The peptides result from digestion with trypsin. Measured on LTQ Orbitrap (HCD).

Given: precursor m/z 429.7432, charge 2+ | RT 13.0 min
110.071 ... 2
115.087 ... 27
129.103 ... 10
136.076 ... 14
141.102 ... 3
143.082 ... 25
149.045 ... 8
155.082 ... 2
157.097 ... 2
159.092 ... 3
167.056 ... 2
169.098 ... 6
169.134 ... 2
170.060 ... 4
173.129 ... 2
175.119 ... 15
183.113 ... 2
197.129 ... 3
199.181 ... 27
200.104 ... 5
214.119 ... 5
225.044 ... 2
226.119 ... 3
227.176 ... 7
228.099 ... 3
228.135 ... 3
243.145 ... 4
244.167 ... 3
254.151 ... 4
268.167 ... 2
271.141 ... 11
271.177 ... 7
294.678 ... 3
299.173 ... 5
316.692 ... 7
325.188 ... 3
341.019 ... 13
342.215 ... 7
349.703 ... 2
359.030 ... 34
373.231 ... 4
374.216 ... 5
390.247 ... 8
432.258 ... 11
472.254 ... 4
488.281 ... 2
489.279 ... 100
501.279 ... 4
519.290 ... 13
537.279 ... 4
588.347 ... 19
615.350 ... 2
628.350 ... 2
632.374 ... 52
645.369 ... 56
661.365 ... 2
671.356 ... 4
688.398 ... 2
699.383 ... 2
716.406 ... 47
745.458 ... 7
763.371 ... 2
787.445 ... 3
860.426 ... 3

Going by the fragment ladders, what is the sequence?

In neutral form, the 2+ precursor at m/z 429.7432 has a mass of 857.472 Da.

y series, read from the C-terminus, starting from water plus a proton (19.018):
y1 175.119: +156.101 = R
y ion 432.258: +257.139 = tentatively E + K, or R + T, order unknown
y ion 489.279: +57.021 = G
y ion 588.347: +99.068 = V
y ion 645.369: +57.022 = G
y ion 716.406: +71.037 = A
y ion 787.445: +71.039 = A
MH+ exceeds the last y ion by 71.03, corresponding to A

The b series is read from the N-terminus and starts from a proton (1.007):
b2 143.082: +142.075 = tentatively A + A
b3 214.119: +71.037 = A
b4 271.141: +57.022 = G

Sequence with mass gaps: AAAGVG<257.139>R.

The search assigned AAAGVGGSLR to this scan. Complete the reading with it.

- GSL: calculated 257.138, observed 257.139
Whole peptide: calculated 857.472 Da, measured 857.472.

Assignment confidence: 99%
Peak identities: 115.09 a2 | 129.10 int GV-CO | 143.08 b2 | 157.10 int GV | 175.12 y1 | 200.10 int AAG | 214.12 b3 | 228.14 int AGV | 243.15 a4 | 271.14 b4 | 271.18 y2-NH3 | 294.68 y6^2+ | 299.17 int AAGV | 349.70 y8-H2O^2+ | 432.26 y4 | 472.25 y5-NH3 | 489.28 y5 | 588.35 y6 | 645.37 y7 | 699.38 y8-NH3 | 716.41 y8 | 787.45 y9